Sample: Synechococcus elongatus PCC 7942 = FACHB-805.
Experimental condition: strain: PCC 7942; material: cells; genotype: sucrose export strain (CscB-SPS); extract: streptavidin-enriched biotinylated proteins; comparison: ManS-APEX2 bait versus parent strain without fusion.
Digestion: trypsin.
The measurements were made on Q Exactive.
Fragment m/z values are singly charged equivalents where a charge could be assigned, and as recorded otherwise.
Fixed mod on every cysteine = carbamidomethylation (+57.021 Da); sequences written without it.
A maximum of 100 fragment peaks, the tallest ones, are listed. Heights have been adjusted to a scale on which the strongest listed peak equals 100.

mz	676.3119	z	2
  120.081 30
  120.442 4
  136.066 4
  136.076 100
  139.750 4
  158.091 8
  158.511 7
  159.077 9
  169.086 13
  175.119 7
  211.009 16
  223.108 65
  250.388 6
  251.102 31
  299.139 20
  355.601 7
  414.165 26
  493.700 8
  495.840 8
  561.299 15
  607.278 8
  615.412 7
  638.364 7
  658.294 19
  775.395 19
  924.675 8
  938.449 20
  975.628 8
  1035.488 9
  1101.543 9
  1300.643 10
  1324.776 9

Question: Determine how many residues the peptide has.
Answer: Its length is 11 residues.

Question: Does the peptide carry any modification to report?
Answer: Nope.

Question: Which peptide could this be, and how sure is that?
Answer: SYYYVDSIEGR
Estimated confidence: 99%

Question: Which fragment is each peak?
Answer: immonium Y (136.076), y1-NH3+ (158.091), y1+ (175.119), a2+ (223.108), b2+ (251.102), b3+ (414.165), y5+ (561.299), y7+ (775.395), y8+ (938.449)

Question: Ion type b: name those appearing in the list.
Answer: b2 and b3.

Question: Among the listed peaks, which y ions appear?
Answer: y1, y5, y7 and y8.

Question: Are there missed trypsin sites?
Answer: Count: 0.

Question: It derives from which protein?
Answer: Glutamine synthetase (Synpcc7942_2156, Q31L83), residues 150 to 160; the same sequence is also encoded elsewhere (other genes: 2).